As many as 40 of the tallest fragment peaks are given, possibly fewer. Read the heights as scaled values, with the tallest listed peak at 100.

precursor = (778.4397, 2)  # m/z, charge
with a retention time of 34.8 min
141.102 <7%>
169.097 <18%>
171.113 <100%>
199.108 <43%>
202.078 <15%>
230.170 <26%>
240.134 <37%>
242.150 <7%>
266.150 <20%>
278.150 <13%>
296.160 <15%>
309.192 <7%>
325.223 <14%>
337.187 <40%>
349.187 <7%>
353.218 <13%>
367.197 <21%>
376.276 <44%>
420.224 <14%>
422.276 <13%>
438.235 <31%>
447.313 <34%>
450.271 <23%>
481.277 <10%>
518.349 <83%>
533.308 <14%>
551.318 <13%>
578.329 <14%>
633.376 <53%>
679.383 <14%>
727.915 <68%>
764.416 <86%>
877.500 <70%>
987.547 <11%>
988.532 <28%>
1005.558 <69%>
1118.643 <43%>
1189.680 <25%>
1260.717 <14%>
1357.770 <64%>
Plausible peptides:
1) TPPAAIQLMDAAK(+229.16): 99%
Chemical formula: C66[13C]4H119N16[15N]O20S
Calculated monoisotopic mass: 1554.8643 Da
Precursor mass error: +0.4 ppm
Cleavages seen: 12 of 12
Measured neutral mass: 1554.865 Da
Residues the ladder does not order: none
Peak labels: y1 = 376.276 | y2 = 447.313 | y3 = 518.349 | y4 = 633.376 | y5 = 764.416 | y6 = 877.500 | y7 = 1005.558 | y8 = 1118.643 | y9 = 1189.680 | y10 = 1260.717 | y11 = 1357.770 | y12²⁺ = 727.915 | b2 = 199.108 | b3 = 296.160 | b4 = 367.197 | b5 = 438.235 | b6 = 551.318 | b7 = 679.383 | y7-H2O = 987.547 | y7-NH3 = 988.532 | b3-H2O = 278.150 | b4-H2O = 349.187 | b5-H2O = 420.224 | b6-H2O = 533.308 | a2 = 171.113 | internal-PA-CO = 141.102 | internal-PA = 169.097 | internal-PAA = 240.134 | internal-IQ = 242.150 | internal-PPA = 266.150 | internal-PPAA = 337.187 | internal-PAAI = 353.218 | internal-PPAAI = 450.271 | internal-PAAIQ = 481.277 | internal-PPAAIQ = 578.329 | intact tag = 230.170

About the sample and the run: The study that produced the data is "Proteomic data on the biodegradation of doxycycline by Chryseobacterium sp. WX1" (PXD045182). The origin of the sample is Chryseobacterium sp. P567. Recorded for this sample: strain: WX1; material: cells; time: 24 h; medium: doxycycline degradation medium. The digesting enzyme was trypsin. MS2 spectra: HCD, acquired on Orbitrap Exploris 480.